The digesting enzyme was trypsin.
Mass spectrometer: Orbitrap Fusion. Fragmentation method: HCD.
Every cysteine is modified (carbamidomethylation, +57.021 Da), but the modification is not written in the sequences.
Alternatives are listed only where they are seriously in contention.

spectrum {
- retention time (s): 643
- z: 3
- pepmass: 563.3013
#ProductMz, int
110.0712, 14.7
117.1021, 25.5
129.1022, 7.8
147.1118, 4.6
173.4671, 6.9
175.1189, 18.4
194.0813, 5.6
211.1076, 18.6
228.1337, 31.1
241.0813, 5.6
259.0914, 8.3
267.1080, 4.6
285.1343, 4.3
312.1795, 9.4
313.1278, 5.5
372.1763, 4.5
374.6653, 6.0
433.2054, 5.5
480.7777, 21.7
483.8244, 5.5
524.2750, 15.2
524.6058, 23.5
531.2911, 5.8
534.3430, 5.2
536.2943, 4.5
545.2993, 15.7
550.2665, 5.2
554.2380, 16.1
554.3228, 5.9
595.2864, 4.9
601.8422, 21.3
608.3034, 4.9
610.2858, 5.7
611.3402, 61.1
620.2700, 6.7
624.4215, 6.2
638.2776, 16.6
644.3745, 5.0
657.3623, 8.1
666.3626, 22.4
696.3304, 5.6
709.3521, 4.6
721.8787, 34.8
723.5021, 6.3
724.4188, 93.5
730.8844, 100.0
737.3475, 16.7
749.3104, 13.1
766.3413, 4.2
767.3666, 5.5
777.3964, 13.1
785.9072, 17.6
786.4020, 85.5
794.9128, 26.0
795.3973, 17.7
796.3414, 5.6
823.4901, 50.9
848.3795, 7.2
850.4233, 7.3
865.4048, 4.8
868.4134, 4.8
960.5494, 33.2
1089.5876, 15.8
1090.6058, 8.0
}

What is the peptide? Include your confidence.
VQEEIEHVIGK[+114.0429]HR
Confidence: 99%

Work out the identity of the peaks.
110.0712 = Imm-H | 175.1189 = y1 | 211.1076 = b2-17 | 228.1337 = b2 | 241.0813 = EE-18 internal | 259.0914 = EE internal | 267.1080 = EH internal | 312.1795 = y2 | 372.1763 = EEI internal | 433.2054 = b7^2 | 480.7777 = y7^2 | 536.2943 = y8-18^2 | 545.2993 = y8^2 | 601.8422 = y9^2 | 611.3402 = y4 | 657.3623 = y10-18^2 | 666.3626 = y10^2 | 721.8787 = y11-18^2 | 724.4188 = y5 | 730.8844 = y11^2 | 785.9072 = y12-18^2 | 786.4020 = y12-17^2 | 794.9128 = y12^2 | 823.4901 = y6 | 848.3795 = b7-17 | 865.4048 = b7 | 960.5494 = y7 | 1089.5876 = y8

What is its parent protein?
Cytochrome P450 2C37 (Cyp2c37, P56654), residues 323 to 335; the same sequence is also encoded elsewhere (other genes: 2).